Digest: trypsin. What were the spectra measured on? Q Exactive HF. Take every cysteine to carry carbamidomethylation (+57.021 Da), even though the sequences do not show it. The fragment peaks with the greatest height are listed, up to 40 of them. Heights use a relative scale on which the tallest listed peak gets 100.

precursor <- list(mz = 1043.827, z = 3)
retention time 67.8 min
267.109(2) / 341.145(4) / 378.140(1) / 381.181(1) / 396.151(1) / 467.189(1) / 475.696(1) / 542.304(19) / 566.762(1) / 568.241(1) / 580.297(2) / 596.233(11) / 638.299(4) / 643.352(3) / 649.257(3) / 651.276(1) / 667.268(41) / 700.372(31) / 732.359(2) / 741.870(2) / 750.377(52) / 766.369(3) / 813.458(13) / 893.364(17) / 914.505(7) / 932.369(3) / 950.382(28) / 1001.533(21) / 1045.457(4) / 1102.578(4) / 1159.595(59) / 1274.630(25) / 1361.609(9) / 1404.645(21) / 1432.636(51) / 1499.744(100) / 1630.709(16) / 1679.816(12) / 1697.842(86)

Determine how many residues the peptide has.
Length: 33 residues.

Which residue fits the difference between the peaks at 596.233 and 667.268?
Gap 71.035: alanine (A), residue mass 71.037.

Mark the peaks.
m/z 542.304: y5+
m/z 643.352: y6+
m/z 700.372: y7+
m/z 813.458: y8+
m/z 914.505: y9+
m/z 1001.533: y10+
m/z 1102.578: y11+
m/z 1159.595: y12+
m/z 1274.630: y13+
m/z 1499.744: y16+
m/z 750.377: y16++
m/z 1697.842: y18+
m/z 267.109: b2+
m/z 396.151: b3+
m/z 467.189: b4+
m/z 596.233: b5+
m/z 667.268: b6+
m/z 893.364: b8+
m/z 950.382: b9+
m/z 475.696: b9++
m/z 1361.609: b14+
m/z 1432.636: b15+
m/z 741.870: y16-NH3++
m/z 1679.816: y18-H2O+
m/z 378.140: b3-H2O+
m/z 649.257: b6-H2O+
m/z 932.369: b9-H2O+
m/z 1404.645: a15+
m/z 341.145: internal PGAD

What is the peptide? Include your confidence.
HEEAEAPEGPIGSGAPTPGADGTSTLGTPAAQR
Confidence: 99%
Runners-up: none

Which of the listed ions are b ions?
b2, b3, b4, b5, b6, b8, b9, b14 and b15.